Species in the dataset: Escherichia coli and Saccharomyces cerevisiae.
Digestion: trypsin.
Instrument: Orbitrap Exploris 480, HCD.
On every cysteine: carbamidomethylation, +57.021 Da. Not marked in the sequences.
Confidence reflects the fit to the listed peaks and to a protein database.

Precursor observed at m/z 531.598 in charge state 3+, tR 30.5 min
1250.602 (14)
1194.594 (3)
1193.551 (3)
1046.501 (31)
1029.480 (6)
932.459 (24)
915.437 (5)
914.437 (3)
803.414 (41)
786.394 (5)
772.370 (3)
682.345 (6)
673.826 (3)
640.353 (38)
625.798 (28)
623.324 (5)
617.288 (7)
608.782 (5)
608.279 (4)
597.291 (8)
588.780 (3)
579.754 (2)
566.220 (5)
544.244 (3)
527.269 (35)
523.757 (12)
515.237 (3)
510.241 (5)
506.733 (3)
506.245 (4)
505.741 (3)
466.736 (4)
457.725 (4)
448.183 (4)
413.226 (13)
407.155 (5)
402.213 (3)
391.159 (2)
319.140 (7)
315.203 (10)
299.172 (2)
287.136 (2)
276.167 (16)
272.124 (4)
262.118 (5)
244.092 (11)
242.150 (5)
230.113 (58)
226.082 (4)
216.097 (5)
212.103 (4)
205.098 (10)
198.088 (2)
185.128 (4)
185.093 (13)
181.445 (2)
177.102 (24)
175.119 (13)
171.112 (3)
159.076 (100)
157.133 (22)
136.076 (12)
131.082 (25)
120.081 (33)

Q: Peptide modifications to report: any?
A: No modifications to list.

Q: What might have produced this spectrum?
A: {"TGAIGFNEYLNHTR": 0.99}

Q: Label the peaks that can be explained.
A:
ion	m/z
y(1)	175.12
y(2)	276.17
y(3)	413.23
y(4)	527.27
y(5)	640.35
y(6)	803.41
y(6)++	402.21
y(7)	932.46
y(7)++	466.74
y(8)	1046.50
y(8)++	523.76
y(9)++	597.29
y(10)	1250.60
y(10)++	625.80
y(11)++	682.35
b(2)	159.08
b(3)	230.11
y(4)-NH3	510.24
y(5)-NH3	623.32
y(6)-NH3	786.39
y(7)-NH3	915.44
y(7)-H2O++	457.73
y(8)-NH3	1029.48
y(8)-NH3++	515.24
y(9)-NH3++	588.78
y(10)-NH3++	617.29
y(11)-NH3++	673.83
b(3)-H2O	212.10
b(8)-H2O	772.37
a(2)	131.08
internal AI-CO	157.13
internal IG	171.11
internal GF-CO	177.10
internal AI	185.13
internal GF	205.10
internal NE-CO	216.10
internal NE-H2O	226.08
internal GAI	242.15
internal NE	244.09
internal FN	262.12
internal GAIG	299.17
internal GFN	319.14
internal FNE	391.16
internal NEY	407.16
internal GFNE	448.18
immonium F	120.08
immonium Y	136.08

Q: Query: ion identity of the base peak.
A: m/z 159.076, ion b(2), the first 2 residues (TG), charge 1+.

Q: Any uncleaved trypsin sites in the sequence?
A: No missed cleavages.

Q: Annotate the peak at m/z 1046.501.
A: m/z 1046.501 represents y(8), namely the last 8 residues (NEYLNHTR), charge 1+.